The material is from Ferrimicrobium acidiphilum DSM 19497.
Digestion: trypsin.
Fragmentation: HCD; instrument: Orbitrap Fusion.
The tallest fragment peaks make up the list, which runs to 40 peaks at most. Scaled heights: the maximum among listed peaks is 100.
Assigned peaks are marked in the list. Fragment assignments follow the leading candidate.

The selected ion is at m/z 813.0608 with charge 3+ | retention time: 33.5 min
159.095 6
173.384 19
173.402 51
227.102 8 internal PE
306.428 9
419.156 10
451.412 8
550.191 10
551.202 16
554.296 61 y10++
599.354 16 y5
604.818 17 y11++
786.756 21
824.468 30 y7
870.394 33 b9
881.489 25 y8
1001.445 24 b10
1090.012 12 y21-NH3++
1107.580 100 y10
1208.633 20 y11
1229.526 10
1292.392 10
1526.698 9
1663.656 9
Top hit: LQDNDGGAVMVETPEGPQPVEVR 90%
Molecular formula: C102H165N29O38S | Precursor error: +0.6 ppm | Bonds covered: 7 of 22 | Source protein: Uncharacterized protein (FEAC_01460, A0A0D8FYK0) | Protein positions: 32-54 | Neutral mass: 2436.161 Da | Order not shown by the fragments: L1-V9, V11-E12, P14-E15, P17-Q18, P19-R23